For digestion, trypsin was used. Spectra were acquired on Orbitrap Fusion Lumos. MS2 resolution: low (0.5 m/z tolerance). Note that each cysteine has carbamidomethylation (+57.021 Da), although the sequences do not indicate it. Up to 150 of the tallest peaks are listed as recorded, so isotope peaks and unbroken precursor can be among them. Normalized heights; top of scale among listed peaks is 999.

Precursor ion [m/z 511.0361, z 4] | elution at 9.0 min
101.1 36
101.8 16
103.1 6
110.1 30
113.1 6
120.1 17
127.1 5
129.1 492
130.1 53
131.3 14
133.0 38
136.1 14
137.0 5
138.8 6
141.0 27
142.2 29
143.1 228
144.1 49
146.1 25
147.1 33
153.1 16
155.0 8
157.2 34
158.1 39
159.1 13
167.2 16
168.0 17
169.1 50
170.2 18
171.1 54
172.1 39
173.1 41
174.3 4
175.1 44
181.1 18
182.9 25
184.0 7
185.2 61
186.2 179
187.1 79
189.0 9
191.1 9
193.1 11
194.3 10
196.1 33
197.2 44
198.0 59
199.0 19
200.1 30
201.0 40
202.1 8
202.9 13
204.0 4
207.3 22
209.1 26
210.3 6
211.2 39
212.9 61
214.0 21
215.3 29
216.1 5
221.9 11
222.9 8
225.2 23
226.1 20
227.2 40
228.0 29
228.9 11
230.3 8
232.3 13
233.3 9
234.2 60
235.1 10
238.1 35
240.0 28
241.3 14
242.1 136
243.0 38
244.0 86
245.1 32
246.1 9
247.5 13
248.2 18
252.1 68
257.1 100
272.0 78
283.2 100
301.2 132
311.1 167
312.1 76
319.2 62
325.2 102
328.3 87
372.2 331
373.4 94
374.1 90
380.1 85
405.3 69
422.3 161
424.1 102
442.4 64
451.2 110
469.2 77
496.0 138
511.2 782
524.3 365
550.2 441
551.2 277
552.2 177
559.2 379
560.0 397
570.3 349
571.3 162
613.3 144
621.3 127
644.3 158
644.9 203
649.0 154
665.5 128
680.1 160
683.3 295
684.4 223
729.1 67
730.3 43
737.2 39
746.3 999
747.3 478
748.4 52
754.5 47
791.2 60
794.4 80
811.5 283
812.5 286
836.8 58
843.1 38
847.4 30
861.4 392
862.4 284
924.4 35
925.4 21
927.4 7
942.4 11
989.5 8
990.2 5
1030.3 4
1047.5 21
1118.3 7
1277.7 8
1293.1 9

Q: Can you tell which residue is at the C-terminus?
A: Arginine, symbol R.

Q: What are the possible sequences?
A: AGIKVTIAGLAGKDPVQCSR
Posterior probability: 0.99

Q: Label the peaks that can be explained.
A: y1 (175.1); y3 (422.3); y4 (550.2); y5^2+ (325.2); y6 (746.3); y6^2+ (374.1); y7 (861.4); y10^2+ (559.2); y12^2+ (644.3); y13^2+ (680.1); b2 (129.1); b3 (242.1); b5 (469.2); b6 (570.3); b7 (683.3); b8 (754.5); b9 (811.5); y1-NH3 (158.1); b5-H2O (451.2); b7-H2O (665.5); b9-NH3 (794.4); a2 (101.1); b6 isotope (571.3); y6 isotope (747.3)

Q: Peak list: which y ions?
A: y1, y3, y4, y5, y6, y7, y10, y12 and y13.

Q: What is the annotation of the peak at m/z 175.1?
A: The signal at m/z 175.1 corresponds to y1, namely the last residue (R), charge 1+.